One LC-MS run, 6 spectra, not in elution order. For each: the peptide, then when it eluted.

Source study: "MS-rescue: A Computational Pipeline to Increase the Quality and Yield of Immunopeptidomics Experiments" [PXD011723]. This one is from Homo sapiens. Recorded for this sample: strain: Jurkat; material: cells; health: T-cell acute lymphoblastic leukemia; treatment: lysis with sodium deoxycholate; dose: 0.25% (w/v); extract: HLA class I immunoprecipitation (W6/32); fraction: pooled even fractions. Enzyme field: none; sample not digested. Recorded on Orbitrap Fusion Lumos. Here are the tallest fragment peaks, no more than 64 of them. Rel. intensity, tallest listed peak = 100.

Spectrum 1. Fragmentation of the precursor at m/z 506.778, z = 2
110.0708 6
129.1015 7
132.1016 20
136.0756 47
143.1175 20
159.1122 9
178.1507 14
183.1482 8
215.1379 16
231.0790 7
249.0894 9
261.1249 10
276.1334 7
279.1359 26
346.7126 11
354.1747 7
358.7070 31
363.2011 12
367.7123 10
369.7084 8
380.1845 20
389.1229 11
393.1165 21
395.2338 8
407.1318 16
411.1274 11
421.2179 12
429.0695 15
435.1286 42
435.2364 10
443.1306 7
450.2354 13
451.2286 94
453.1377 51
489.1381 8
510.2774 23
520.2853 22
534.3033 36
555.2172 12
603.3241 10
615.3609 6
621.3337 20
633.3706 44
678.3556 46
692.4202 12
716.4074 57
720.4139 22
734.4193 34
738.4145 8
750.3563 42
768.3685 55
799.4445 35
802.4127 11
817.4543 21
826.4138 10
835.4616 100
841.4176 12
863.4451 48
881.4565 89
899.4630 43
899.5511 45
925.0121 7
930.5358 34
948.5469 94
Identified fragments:
y1+ 132.1016
y2+ 279.1359
y3+ 380.1845
y7+ 802.4127
y8+ 899.4630
y8++ 450.2354
b4+ 435.2364
b5+ 534.3033
b6+ 633.3706
b7+ 734.4193
b7++ 367.7123
b8+ 881.4565
y2-CH4SO+ 215.1379
y2-H2O+ 261.1249
y7-CH4SO+ 738.4145
y8-CH4SO+ 835.4616
b6-H2O+ 615.3609
b7-H2O+ 716.4074
b7-H2O++ 358.7070
b8-CH4SO+ 817.4543
b8-H2O+ 863.4451
a2+ 183.1482
internal-PSHV 421.2179
internal-PSHVV 520.2853
internal-PSHVVT 621.3337
imm(H) 110.0708
Proposed peptides:
1) LPSHVVTM[Oxidation]L (prob. 99%)
Elution time: 53.3 minutes

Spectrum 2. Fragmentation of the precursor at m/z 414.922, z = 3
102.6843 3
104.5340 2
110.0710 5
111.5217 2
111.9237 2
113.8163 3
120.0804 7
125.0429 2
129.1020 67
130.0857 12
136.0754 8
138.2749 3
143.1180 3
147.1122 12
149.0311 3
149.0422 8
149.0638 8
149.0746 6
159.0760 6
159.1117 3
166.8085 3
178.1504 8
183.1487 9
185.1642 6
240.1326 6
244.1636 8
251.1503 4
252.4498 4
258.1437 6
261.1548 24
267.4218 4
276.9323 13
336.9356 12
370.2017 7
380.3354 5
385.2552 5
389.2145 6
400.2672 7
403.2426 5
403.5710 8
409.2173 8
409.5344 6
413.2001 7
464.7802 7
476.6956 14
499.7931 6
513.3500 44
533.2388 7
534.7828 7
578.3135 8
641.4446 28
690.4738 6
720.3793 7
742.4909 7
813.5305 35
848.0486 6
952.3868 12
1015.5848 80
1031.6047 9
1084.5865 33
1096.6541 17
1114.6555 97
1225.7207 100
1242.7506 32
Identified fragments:
y1+ 147.1122
y2+ 244.1636
y3+ 400.2672
y4+ 513.3500
y5+ 641.4446
y6+ 742.4909
y7+ 813.5305
y8++ 464.7802
y9+ 1015.5848
y10+ 1114.6555
b10+ 1096.6541
y1-H2O+ 129.1020
y1-NH3+ 130.0857
b4-NH3+ 413.2001
precursor+ 1242.7506
Proposed peptides:
1) KVSDATKLRPK (prob. 99%)
Elution time: 24.8 minutes

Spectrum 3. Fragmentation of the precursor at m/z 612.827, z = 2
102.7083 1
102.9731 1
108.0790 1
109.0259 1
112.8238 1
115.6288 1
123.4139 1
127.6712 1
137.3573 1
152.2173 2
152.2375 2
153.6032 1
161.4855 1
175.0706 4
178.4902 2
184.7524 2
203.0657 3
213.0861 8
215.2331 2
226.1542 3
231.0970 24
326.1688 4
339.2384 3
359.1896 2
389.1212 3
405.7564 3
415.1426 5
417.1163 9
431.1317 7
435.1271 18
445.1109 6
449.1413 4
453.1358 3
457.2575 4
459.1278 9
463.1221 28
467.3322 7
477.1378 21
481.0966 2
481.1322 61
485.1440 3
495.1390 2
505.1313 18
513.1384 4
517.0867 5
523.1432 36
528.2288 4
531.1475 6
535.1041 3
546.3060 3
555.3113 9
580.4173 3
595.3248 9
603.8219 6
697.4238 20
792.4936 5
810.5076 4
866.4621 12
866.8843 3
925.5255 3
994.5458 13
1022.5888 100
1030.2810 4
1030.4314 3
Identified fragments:
y2+ 231.0970
y3+ 359.1896
y6+ 697.4238
y7+ 810.5076
y7++ 405.7564
y8+ 925.5255
y9+ 1022.5888
y10++ 555.3113
b2+ 203.0657
b4+ 415.1426
b5+ 528.2288
b8+ 866.4621
b9+ 994.5458
b10++ 546.3060
y2-H2O+ 213.0861
y7-H2O+ 792.4936
a2+ 175.0706
precursor-H2O++ 603.8219
internal-PK 226.1542
internal-PDL 326.1688
internal-LPK 339.2384
internal-PKLK 467.3322
Proposed peptides:
1) DSPDLPKLKPD (prob. 99%)
Elution time: 49.9 minutes

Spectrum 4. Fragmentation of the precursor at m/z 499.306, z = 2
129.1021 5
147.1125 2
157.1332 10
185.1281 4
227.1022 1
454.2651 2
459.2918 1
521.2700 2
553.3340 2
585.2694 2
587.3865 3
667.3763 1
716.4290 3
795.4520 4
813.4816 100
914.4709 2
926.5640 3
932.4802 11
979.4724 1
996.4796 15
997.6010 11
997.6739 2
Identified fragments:
y1+ 147.1125
y4+ 459.2918
y5+ 587.3865
y6+ 716.4290
y7+ 813.4816
y8+ 926.5640
b2+ 185.1281
y1-H2O+ 129.1021
a2+ 157.1332
precursor+ 997.6010
internal-PE 227.1022
internal-PEKV 454.2651
internal-PEKVV 553.3340
internal-PEKVVN 667.3763
Proposed peptides:
1) ALPEKVVNK (prob. 99%)
Elution time: 29.2 minutes

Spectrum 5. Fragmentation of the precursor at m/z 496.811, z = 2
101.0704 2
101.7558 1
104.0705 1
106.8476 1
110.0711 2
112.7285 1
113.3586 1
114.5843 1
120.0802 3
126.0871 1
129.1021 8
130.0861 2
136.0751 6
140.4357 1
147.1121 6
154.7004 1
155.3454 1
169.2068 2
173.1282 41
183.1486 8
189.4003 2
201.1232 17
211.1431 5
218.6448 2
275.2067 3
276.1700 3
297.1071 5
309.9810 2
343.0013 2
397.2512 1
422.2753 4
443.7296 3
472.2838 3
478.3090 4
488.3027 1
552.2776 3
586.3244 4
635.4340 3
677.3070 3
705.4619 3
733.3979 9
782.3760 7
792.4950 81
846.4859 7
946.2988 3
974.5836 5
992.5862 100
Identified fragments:
y1+ 147.1121
y2+ 275.2067
y3+ 422.2753
y6+ 705.4619
y7+ 792.4950
b2+ 201.1232
y1-H2O+ 129.1021
y1-NH3+ 130.0861
a2+ 173.1282
internal-FK 276.1700
imm(F) 120.0802
Proposed peptides:
1) TVSAVIFKK (prob. 98%)
Elution time: 39.7 minutes

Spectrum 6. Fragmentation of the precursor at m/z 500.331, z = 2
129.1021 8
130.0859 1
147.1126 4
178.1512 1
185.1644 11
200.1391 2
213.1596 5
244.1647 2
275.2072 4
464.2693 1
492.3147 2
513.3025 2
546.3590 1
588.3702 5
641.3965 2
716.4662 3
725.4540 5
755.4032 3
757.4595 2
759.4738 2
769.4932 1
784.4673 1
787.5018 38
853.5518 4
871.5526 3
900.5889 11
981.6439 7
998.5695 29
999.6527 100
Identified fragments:
y1+ 147.1126
y2+ 275.2072
y5+ 588.3702
y6+ 716.4662
y7+ 787.5018
y8+ 900.5889
b2+ 213.1596
b7+ 725.4540
b8+ 853.5518
y1-H2O+ 129.1021
y1-NH3+ 130.0859
y7-H2O+ 769.4932
a2+ 185.1644
precursor+ 999.6527
Proposed peptides:
1) VIAKALEKK (prob. 99%)
Elution time: 25.2 minutes